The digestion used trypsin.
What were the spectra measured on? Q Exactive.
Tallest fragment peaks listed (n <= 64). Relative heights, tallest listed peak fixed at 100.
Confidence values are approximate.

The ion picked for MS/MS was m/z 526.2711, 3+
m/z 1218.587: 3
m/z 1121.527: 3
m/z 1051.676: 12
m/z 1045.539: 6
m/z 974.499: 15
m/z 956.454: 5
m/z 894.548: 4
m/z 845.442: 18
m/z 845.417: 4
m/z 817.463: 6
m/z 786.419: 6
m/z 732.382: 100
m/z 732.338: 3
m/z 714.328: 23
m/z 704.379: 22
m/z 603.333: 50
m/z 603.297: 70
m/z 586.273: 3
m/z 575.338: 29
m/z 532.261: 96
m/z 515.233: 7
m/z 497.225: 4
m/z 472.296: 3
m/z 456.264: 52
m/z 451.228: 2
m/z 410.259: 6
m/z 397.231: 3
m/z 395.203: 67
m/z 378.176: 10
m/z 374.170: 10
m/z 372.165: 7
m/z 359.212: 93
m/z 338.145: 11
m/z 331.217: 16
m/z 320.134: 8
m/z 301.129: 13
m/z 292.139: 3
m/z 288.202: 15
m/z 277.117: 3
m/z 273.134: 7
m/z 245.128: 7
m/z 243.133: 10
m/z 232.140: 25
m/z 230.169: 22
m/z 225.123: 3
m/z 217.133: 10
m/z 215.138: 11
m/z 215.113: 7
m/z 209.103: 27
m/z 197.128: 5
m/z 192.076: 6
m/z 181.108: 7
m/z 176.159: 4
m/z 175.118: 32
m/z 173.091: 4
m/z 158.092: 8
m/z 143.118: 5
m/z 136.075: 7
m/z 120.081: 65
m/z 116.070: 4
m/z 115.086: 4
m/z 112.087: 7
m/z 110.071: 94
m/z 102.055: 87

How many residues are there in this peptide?
Length: 11 residues.

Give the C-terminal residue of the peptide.
Arginine, symbol R.

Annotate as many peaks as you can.
y1 175.12 | y2 232.14 | y3 395.20 | y4 532.26 | y5 603.30 | y6 732.34 | y7 845.42 | y9 1121.53 | y10 1218.59 | b1 359.21 | b2 456.26 | b3 603.33 | b6 974.50 | b7 1045.54 | y1-NH3 158.09 | y2-NH3 215.11 | y3-NH3 378.18 | y4-NH3 515.23 | y5-NH3 586.27 | y6-H2O 714.33 | y8-H2O 956.45 | a1 331.22 | a3 575.34 | internal AH-CO 181.11 | internal AH 209.10 | internal EL-CO 215.14 | internal PF-CO 217.13 | internal EL-H2O 225.12 | internal EL 243.13 | internal PF 245.13 | internal HY-CO 273.13 | internal FE 277.12 | internal HY 301.13 | internal EAH-H2O 320.13 | internal EAH 338.15 | internal AHY 372.17 | internal PFE 374.17 | internal LEAH 451.23 | immonium E 102.06 | immonium H 110.07 | immonium R-NH3 112.09 | immonium F 120.08 | immonium Y 136.08 | tag ion 230.17

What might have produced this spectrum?
[TMT6plex]-EPFELEAHYGR
P(correct): 99%

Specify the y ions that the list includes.
y1, y2, y3, y4, y5, y6, y7, y9 and y10.